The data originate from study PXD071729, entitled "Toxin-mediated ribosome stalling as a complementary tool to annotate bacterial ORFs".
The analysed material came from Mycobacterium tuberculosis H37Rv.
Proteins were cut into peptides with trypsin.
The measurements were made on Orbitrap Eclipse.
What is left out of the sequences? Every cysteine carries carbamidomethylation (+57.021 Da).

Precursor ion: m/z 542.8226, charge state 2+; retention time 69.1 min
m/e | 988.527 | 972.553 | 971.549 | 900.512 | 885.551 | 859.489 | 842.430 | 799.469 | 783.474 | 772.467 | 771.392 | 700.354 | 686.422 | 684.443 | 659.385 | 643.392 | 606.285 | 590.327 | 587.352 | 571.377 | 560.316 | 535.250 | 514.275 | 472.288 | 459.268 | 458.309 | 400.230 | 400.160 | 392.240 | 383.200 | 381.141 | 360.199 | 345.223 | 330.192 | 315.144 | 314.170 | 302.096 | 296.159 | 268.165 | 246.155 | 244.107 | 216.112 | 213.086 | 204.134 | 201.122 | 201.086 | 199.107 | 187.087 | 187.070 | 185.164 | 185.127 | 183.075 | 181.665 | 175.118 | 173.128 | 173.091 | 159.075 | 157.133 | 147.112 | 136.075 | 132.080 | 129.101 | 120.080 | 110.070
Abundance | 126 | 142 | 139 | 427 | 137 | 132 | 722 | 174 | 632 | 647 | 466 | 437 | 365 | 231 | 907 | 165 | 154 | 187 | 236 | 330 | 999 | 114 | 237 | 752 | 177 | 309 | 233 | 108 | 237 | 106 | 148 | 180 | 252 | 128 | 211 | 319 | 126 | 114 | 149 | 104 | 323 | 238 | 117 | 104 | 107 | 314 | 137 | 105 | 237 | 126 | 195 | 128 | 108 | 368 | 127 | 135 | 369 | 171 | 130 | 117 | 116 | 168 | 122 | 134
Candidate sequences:
  IATDLVPVTR, very strong, 99%
Modifications: none
Theoretical neutral mass: 1083.6288 Da
Bonds covered: 6 of 9
Protein: Histidinol-phosphate aminotransferase (hisC, P9WML7)
Measured neutral mass: 1083.631 Da
Order taken from the database: L5-V6, P7-T9
Fragment matches: y1 175.118 | y4 472.288 | y6 684.443 | y7 799.469 | y7(2+) 400.230 | y8 900.512 | y9 971.549 | b2 185.127 | b3-H2O 268.165 | a2 157.133 | y9 isotope 972.553
Another precursor seems to contribute: EAILVTVAGGR (2+), giving b2 201.086 | b3 314.170 | y4 360.199 | y5 459.268 | y6 560.316 | y7 659.385 | y8 772.467 | y9 885.551